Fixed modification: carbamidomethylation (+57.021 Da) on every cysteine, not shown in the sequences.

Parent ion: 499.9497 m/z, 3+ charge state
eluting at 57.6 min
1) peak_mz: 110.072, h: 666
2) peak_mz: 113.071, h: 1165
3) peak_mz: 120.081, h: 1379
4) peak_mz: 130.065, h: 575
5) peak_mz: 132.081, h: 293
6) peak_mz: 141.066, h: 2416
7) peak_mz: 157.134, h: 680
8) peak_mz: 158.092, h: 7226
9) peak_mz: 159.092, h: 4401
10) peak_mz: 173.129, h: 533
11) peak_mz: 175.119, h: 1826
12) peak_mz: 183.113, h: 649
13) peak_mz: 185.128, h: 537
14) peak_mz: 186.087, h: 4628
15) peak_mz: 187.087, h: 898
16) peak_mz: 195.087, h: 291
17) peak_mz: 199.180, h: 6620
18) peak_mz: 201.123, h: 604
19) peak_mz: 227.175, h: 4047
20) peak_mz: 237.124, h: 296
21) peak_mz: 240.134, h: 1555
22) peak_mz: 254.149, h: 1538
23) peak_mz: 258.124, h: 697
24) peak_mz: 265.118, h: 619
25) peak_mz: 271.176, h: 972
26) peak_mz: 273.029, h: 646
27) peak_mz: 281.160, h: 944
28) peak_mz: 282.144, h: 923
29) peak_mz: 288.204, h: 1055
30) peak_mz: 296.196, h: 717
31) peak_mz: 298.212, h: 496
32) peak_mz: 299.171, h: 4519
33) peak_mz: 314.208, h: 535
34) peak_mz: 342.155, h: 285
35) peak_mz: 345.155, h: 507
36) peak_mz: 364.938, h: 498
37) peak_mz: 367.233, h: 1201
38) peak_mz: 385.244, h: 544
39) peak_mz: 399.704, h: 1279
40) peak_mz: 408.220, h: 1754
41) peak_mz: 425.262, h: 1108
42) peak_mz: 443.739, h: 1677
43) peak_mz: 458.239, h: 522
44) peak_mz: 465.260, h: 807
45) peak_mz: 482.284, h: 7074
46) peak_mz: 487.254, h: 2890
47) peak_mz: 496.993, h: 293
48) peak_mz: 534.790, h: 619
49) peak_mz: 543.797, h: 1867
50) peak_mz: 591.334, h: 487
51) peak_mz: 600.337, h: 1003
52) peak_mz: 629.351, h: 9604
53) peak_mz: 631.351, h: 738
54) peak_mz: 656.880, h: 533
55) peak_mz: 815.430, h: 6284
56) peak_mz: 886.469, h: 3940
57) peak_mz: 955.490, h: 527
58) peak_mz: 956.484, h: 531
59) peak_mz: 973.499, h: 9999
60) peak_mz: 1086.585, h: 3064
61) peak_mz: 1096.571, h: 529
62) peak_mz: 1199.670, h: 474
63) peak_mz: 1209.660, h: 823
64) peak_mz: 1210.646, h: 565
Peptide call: NALLLSAWFGHLR, 99%
PTMs: none; Chemical formula: C71H108N20O16; Intensity explained: 88%; Cleavages seen: 11 of 12; Species: Homo sapiens; Observed mass: 1496.827 Da; Order not shown by the fragments: N1-A2
Fragment ions:
y1: 175.119
y2: 288.204
y3: 425.262
y4: 482.284
y5: 629.351
y6: 815.430
y6²⁺: 408.220
y7: 886.469
y7²⁺: 443.739
y8: 973.499
y8²⁺: 487.254
y9: 1086.585
y9²⁺: 543.797
y10: 1199.670
y10²⁺: 600.337
y11²⁺: 656.880
b2: 186.087
b3: 299.171
b11: 1210.646
y4-NH3: 465.260
y6-NH3²⁺: 399.704
y8-H2O: 955.490
y9-H2O²⁺: 534.790
y10-H2O²⁺: 591.334
b3-H2O: 281.160
b3-NH3: 282.144
a2: 158.092
a3: 271.176
AL-CO internal: 157.134
LS-CO internal: 173.129
LS-H2O internal: 183.113
AL internal: 185.128
GH internal: 195.087
LL-CO internal: 199.180
LS internal: 201.123
LL internal: 227.175
AW internal: 258.124
LLS-H2O internal: 296.196
ALL internal: 298.212
LLS internal: 314.208
FGH internal: 342.155
SAW internal: 345.155
LLSA internal: 385.244
LSAW internal: 458.239
immonium H: 110.072
immonium F: 120.081
immonium W: 159.092

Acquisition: The sample material stems from Homo sapiens. Fragmentation: HCD.